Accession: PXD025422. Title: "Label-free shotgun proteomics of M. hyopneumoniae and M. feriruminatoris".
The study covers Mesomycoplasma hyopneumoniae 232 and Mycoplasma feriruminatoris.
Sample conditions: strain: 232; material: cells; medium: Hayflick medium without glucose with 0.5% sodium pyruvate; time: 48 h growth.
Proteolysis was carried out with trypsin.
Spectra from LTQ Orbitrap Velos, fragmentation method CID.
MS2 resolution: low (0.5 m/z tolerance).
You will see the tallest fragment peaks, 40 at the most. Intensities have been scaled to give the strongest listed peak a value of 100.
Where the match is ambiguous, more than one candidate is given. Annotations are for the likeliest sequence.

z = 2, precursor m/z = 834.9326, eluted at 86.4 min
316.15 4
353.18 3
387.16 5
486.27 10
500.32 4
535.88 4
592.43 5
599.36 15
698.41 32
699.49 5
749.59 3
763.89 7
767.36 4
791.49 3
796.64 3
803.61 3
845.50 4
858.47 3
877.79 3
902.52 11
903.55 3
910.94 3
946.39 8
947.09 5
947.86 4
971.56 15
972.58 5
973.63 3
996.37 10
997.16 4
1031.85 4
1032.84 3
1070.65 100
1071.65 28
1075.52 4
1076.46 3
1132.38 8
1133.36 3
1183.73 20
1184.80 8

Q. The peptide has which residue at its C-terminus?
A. Arginine (R)

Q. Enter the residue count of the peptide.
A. A total of 16 residues.

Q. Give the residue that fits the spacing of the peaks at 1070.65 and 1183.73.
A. The peaks are 113.08 apart, matching leucine or isoleucine (L/I) with residue mass 113.08.

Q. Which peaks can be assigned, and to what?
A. b3+ (316.15) | b4+ (387.16) | b5+ (486.27) | y10++ (535.88) | y11++ (592.43) | b6+ (599.36) | y6+ (698.41) | y6+ isotope (699.49) | b8+ (767.36) | y7+ (845.50) | y8+ (902.52) | y8+ isotope (903.55) | b10+ (971.56) | b10+ isotope (972.58) | y10+ (1070.65) | y10+ isotope (1071.65) | y11+ (1183.73) | y11+ isotope (1184.80)

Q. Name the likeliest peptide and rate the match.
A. DEAAVLPAGFPPLDTR - almost certain, 99%

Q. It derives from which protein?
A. Alkaline amylopullulanas (mhp605, Q5ZZV2, Mesomycoplasma hyopneumoniae), residues 290 to 305.

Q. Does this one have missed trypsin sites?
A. Count: 0.